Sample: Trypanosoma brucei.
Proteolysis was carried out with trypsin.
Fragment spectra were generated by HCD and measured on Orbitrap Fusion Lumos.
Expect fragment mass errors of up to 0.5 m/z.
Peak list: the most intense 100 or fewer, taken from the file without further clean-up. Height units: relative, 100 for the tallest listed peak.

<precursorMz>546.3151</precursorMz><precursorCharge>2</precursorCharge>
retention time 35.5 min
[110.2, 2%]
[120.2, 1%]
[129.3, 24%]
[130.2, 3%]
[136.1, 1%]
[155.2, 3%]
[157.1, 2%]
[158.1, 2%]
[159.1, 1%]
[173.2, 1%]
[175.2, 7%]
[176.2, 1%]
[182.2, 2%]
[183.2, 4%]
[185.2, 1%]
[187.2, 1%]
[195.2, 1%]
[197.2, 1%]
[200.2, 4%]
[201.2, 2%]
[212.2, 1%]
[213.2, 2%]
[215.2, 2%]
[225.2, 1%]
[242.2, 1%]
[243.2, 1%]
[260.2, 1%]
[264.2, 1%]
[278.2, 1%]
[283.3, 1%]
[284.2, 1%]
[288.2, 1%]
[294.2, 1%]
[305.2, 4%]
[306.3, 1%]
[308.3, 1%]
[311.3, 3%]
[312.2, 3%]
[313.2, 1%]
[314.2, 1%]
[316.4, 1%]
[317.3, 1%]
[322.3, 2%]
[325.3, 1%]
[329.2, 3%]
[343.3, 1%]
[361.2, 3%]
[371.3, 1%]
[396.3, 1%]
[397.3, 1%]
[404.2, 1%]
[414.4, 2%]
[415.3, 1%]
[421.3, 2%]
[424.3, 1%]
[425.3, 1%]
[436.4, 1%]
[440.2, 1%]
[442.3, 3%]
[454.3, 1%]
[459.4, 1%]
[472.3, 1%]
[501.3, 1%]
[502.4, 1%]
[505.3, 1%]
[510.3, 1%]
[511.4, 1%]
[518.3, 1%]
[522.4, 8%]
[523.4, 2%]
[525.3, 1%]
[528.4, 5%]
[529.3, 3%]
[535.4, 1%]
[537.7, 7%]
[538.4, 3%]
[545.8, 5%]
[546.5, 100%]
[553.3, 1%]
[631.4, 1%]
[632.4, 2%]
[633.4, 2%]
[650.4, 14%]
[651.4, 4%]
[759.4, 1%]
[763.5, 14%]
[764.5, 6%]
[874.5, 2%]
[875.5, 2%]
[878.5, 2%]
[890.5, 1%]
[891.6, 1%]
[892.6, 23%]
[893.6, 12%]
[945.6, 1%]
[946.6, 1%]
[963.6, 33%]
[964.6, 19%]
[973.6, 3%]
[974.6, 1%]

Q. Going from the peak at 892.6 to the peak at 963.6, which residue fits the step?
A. The separation is 71.0, consistent with alanine (A) at residue mass 71.0.

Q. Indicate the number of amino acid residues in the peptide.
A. Residues: 9.

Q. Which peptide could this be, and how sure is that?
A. KAELQTVFR
Probability correct: 0.99
Also possible: none in contention

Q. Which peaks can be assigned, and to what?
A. 963.6 y8+, 892.6 y7+, 964.6 y8+ isotope, 763.5 y6+, 650.4 y5+, 893.6 y7+ isotope, 522.4 y4+, 175.2 y1+, 764.5 y6+ isotope, 305.2 y2-NH3+, 651.4 y5+ isotope, 183.2 b2-NH3+, 200.2 b2+, 311.3 b3-H2O+, 329.2 b3+, 442.3 b4+, 322.3 y2+, 182.2 b2-H2O+, 421.3 y3+, 633.4 y5-NH3+, 874.5 y7-H2O+, 523.4 y4+ isotope, 632.4 y5-H2O+, 157.1 y1-H2O+, 946.6 y8-NH3+, 945.6 y8-H2O+, 553.3 b5-NH3+, 120.2 imm. F, 424.3 b4-H2O+, 505.3 y4-NH3+

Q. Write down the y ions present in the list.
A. y1, y2, y3, y4, y5, y6, y7 and y8.